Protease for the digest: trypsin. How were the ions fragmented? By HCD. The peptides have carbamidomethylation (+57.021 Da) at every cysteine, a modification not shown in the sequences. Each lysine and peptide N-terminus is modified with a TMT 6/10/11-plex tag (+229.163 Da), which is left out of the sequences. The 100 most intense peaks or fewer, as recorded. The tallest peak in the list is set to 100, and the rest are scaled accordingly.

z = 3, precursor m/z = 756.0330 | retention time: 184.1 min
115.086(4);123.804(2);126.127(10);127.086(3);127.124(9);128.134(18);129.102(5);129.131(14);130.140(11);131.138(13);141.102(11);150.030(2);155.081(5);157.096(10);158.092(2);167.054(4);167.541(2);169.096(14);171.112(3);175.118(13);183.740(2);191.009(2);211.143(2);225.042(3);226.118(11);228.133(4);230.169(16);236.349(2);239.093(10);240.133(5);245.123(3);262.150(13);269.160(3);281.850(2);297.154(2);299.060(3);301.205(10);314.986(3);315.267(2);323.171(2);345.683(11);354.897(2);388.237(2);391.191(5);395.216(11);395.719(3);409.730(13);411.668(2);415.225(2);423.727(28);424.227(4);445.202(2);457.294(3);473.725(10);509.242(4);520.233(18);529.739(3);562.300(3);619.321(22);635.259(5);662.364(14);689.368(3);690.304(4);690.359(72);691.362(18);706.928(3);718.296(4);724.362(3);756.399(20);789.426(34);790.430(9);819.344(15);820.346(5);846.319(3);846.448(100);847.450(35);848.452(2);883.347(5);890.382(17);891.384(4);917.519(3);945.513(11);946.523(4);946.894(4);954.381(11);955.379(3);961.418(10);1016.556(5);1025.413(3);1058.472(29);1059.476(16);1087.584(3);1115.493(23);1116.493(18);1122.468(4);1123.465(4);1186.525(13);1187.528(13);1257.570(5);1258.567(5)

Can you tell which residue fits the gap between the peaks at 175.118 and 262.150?
The difference is 87.032, which corresponds to serine (S), residue mass 87.032.

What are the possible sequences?
ASSSGAVGVAAGPAATM(+15.99)DEESR (confident)

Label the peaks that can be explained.
reporter ion at 126.127; int(GP-CO) at 127.086; reporter ion at 127.124; reporter ion at 128.134; int(VG-CO) at 129.102; reporter ion at 129.131; reporter ion at 130.140; reporter ion at 131.138; int(PA-CO) at 141.102; int(GP) at 155.081; int(VG) at 157.096; y1-NH3 at 158.092; int(PA) at 169.096; int(AV) at 171.112; y1 at 175.118; int(AGP) at 226.118; int(GAV) at 228.133; intact tag at 230.169; int(PAA) at 240.133; y2-NH3 at 245.123; y2 at 262.150; int(AAGP) at 297.154; b1 at 301.205; b2 at 388.237; y3 at 391.191; y4 at 520.233; b4 at 562.300; b5 at 619.321; y5 at 635.259; a6 at 662.364; b6 at 690.359; b6 13C at 691.362; y6-CH4SO at 718.296; b7 at 789.426; b7 13C at 790.430; y7-CH4SO at 819.344; y7-CH4SO 13C at 820.346; b8 at 846.448; b8 13C at 847.450; b8 13C2 at 848.452; y7 at 883.347; y8-CH4SO at 890.382; y8-CH4SO 13C at 891.384; a9 at 917.519; b9 at 945.513; b9 13C at 946.523; y8 at 954.381; y8 13C at 955.379; y9-CH4SO at 961.418; b10 at 1016.556; y9 at 1025.413; y10-CH4SO at 1058.472; y10-CH4SO 13C at 1059.476; b11 at 1087.584; y11-CH4SO at 1115.493; y11-CH4SO 13C at 1116.493; y10 at 1122.468; y10 13C at 1123.465; y12-CH4SO at 1186.525; y12-CH4SO 13C at 1187.528; y13-CH4SO at 1257.570; y13-CH4SO 13C at 1258.567

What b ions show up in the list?
b1, b2, b4, b5, b6, b7, b8, b9, b10 and b11.

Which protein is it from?
Uncharacterized protein (CHLRE_01g004200v5, A0A2K3E4Z5), residues 125 to 146.